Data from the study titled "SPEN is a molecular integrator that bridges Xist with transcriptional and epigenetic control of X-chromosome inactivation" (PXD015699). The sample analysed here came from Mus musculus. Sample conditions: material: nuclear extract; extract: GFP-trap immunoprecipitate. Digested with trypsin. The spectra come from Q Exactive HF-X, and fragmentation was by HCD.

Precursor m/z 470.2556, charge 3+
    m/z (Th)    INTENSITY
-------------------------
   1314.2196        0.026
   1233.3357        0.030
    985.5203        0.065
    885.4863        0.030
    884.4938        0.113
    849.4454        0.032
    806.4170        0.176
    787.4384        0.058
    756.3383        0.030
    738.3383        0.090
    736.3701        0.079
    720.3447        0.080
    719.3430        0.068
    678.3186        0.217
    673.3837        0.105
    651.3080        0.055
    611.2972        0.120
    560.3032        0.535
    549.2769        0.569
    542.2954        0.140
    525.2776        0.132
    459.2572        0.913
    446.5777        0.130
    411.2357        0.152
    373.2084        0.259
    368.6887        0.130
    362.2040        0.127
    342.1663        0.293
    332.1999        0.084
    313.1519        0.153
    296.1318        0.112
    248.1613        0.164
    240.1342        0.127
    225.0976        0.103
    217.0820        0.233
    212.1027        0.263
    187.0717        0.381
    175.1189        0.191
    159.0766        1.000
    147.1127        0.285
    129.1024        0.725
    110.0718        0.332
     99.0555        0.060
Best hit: ASHKTPNITPNTK (99%)
Modified residues: none; Explained intensity: 64%; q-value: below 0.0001; Taxon: Mus musculus
Peaks accounted for:
110.0718 imm(H)
129.1024 y1-H2O
147.1127 y1
159.0766 b2
212.1027 internal-PN
225.0976 internal-SH
248.1613 y2
296.1318 b3
313.1519 internal-TPN
362.2040 y3
368.6887 b7++
446.5777 y12+++
459.2572 y4
525.2776 b5
542.2954 y5-H2O
560.3032 y5
673.3837 y6
719.3430 b7-NH3
736.3701 b7
787.4384 y7
849.4454 b8
884.4938 y8
985.5203 y9